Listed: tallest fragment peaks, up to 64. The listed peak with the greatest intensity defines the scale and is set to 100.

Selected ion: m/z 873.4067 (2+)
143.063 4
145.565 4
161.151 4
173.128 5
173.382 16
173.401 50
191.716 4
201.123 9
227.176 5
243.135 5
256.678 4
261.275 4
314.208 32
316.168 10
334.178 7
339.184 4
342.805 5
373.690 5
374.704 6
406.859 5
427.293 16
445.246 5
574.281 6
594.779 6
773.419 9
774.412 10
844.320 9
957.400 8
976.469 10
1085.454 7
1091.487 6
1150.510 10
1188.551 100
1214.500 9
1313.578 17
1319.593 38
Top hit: VSFVVEQLDYDEM(ox)R
How sure: probable, 90%
Monoisotopic mass: 1744.7978 Da
Precursor error: +0.6 ppm
Bonds covered: 6 of 13
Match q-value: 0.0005
Protein: Exodeoxyribonuclease 7 large subunit (xseA, A0A0D8FT59)
Residues: 106-119
Organism: Ferrimicrobium acidiphilum
Observed mass: 1744.799 Da
Peak labels:
316.168	b3-H2O
334.178	b3
844.320	y6
957.400	y7
1085.454	y8
1150.510	y9-CH4SO
1214.500	y9
1313.578	y10
Probable second peptide in the scan: SLLIMPDSDISEQAAR, 2+, precursor 873.44. Ions: b2 201.123, b3 314.208, b4 427.293, y7 774.412, y9 976.469, y11 1188.551, y12 1319.593

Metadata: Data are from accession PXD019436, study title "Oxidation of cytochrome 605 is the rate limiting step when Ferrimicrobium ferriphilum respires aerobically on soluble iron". The sample analysed here came from Ferrimicrobium acidiphilum DSM 19497. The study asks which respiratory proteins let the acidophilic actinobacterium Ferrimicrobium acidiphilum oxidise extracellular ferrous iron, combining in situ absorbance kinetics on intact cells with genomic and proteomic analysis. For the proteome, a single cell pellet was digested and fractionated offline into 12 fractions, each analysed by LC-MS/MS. The sample: run type: fraction series; strain: DSM 19497; material: cells; fraction: basic reverse phase fraction 08. Digestion of the proteins employed trypsin. Tandem mass spectra were obtained on Orbitrap Fusion by means of HCD fragmentation.